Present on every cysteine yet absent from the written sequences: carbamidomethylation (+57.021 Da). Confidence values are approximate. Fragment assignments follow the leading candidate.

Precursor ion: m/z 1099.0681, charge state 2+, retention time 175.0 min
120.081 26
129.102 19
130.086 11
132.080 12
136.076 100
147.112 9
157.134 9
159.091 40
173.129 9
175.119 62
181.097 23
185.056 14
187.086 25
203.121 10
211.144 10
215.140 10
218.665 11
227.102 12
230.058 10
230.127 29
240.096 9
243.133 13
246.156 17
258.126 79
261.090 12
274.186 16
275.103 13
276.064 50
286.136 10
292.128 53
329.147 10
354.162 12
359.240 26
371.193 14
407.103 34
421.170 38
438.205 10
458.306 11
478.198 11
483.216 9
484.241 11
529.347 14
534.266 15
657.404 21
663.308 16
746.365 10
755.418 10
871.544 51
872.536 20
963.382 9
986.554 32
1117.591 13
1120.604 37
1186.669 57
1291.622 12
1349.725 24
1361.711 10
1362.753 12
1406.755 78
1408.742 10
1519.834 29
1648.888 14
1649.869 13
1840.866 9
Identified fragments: 136.076 is immonium Y | 159.091 is immonium W | 175.119 is y1 | 215.140 is TI internal | 230.127 is a2 | 243.133 is EL internal | 246.156 is y2 | 258.126 is b2 | 292.128 is YQ internal | 359.240 is y3 | 371.193 is QEL internal | 421.170 is YQE internal | 458.306 is y4 | 529.347 is y5 | 657.404 is y6 | 871.544 is y8 | 986.554 is y9 | 1186.669 is y11 | 1349.725 is y12 | 1406.755 is y13 | 1519.834 is y14 | 1648.888 is y15
Best hit: AWYQELGYSIDTIQAVLAR
Confidence: confident, 98%
Alternative assignments: none in contention
Mods: none
Molecular formula: C101H153N25O30
Theoretical neutral mass: 2196.1215 Da
Mass error: +0.1 ppm
Matched intensity: 57%
Bonds covered: 14 of 18
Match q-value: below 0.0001
Protein's organism: Proteus mirabilis
Precursor neutral mass: 2196.122 Da
Order not shown by the fragments: A1-W2, Y3-Q4, S9-I10, T12-I13

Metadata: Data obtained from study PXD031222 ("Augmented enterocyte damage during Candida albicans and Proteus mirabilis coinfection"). Organisms in this study: Candida albicans and Proteus mirabilis HI4320. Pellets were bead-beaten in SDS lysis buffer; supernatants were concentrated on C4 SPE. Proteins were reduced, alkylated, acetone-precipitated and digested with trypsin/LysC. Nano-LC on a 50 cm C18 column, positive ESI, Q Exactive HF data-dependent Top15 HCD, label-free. The sample: strain: HI4320; medium: KBM cell culture medium; treatment: none (unconditioned medium); time: 5 h. Proteins were digested with trypsin. The mass spectrometer was Q Exactive HF.